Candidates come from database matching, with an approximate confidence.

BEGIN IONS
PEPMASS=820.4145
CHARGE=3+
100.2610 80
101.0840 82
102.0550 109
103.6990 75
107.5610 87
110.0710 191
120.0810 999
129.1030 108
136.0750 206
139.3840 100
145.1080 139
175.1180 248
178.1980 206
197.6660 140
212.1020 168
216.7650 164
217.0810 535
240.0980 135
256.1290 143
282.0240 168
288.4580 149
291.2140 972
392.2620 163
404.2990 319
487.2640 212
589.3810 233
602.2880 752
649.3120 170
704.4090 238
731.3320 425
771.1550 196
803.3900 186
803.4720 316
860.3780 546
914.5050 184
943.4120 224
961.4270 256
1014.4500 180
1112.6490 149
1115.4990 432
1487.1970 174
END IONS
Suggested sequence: [iTRAQ4plex]-DNLDEETATFFTQVDNAIK[iTRAQ4plex]
Estimated confidence: confident
Formula: C102[13C]6H167N25[15N]2O38
Error: +4.4 ppm
Explained intensity: 62%
Protein match: Testis expressed 51 (Tex51, A0A140LIV7)
Protein positions: 69-87
Measured neutral mass: 2458.222 Da
Order not shown by the fragments: D1-L3, A8-Q13, N16-A17
Assigned peaks:
| m/z | ion |
|---|---|
| 102.06 | immonium E |
| 120.08 | immonium F |
| 145.11 | whole tag |
| 291.21 | y1+ |
| 404.30 | y2+ |
| 487.26 | b3+ |
| 589.38 | y4+ |
| 602.29 | b4+ |
| 704.41 | y5+ |
| 731.33 | b5+ |
| 803.47 | y6+ |
| 860.38 | b6+ |
| 914.51 | y7-NH3+ |
| 943.41 | b7-H2O+ |
| 961.43 | b7+ |
| 1014.45 | b8-H2O+ |
| 1115.50 | b9-H2O+ |

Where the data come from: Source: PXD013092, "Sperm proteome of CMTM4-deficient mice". The sample was taken from Mus musculus. Conditions of this sample: material: sperm; itraq mix: Cmtm4 knockout and wild type. The protease used was trypsin. The mass spectrometer was Q Exactive.